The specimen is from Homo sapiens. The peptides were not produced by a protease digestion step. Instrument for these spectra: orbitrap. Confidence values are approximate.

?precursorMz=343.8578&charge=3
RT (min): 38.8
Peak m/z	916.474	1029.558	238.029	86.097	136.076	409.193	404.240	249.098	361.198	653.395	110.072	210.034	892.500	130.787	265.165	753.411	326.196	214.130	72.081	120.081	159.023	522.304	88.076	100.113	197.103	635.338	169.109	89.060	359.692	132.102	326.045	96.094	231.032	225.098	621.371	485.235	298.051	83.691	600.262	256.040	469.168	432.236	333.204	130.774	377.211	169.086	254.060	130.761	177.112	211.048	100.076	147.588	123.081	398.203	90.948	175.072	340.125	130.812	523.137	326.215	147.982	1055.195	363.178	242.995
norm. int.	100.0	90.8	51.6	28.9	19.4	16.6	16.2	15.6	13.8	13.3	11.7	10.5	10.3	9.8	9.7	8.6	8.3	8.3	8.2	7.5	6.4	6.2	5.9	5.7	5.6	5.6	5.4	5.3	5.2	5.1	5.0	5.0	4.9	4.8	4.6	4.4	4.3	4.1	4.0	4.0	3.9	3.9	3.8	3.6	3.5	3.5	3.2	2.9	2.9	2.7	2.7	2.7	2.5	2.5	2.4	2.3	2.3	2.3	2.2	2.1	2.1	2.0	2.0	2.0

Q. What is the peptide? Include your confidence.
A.
* HRDVARYL (prob. 98%)

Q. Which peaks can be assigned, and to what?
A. y1+ 132.102, y4+ 522.304, y5+ 621.371, y7+ 892.500, b2++ 147.588, b3+ 409.193, b6-NH3++ 359.692, precursor+ 1029.558, imm. V 72.081, imm. L/I 86.097, imm. H 110.072, imm. Y 136.076
Likely interfering peptide: GRFADSHEL [z=3] - b2+ 214.130, b3+ 361.198, y3+ 398.203, b4+ 432.236, y4+ 485.235, y5+ 600.262